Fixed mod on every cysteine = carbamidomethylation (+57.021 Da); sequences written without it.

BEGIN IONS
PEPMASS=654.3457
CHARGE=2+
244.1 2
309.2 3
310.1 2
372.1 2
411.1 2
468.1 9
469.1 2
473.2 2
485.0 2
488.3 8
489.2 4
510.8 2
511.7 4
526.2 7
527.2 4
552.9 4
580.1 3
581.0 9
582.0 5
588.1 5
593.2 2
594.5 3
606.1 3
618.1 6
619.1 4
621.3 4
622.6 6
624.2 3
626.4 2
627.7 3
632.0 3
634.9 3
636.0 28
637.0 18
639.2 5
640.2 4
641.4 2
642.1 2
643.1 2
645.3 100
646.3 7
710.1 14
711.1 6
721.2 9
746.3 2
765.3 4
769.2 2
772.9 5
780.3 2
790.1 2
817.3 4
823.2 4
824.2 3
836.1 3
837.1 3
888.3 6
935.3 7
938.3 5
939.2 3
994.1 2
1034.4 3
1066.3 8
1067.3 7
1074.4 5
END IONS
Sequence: QLGADIAIDYTK
Estimated confidence: high, 99%
PTMs: none | Chemical formula: C58H94N14O20 | Precursor error: -0.0 ppm | Matched intensity: 47% | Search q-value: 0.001 | Protein match: Enoyl reductase (ER) domain-containing protein (KP509_05G034600, A0A8T2UMV8) | Residues: 281-292 | Organism: Ceratopteris richardii | Residues the ladder does not order: Q1-L2, G3-A4, Y10-K12
Fragment annotation: parent-H2O²⁺ 645.3 | y6 710.1 | b5-NH3 468.1 | b6-NH3 581.0 | y10 1066.3 | y4 526.2 | y6 M+1 711.1 | y5 639.2 | y8 938.3 | b8-NH3 765.3 | y7 823.2 | y5-H2O 621.3 | y8 M+1 939.2 | b6-H2O 580.1 | y3 411.1 | b5 485.0 | b5-NH3 M+1 469.1

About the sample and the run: Taxonomy: Ceratopteris richardii. Recorded for this sample: run type: fraction series; material: frond extract; extract: native extract, size exclusion chromatography. Peptides were produced with trypsin as the protease. The instrument in this experiment was Orbitrap Fusion. Fragment masses are of low resolution, good to about 0.5 m/z.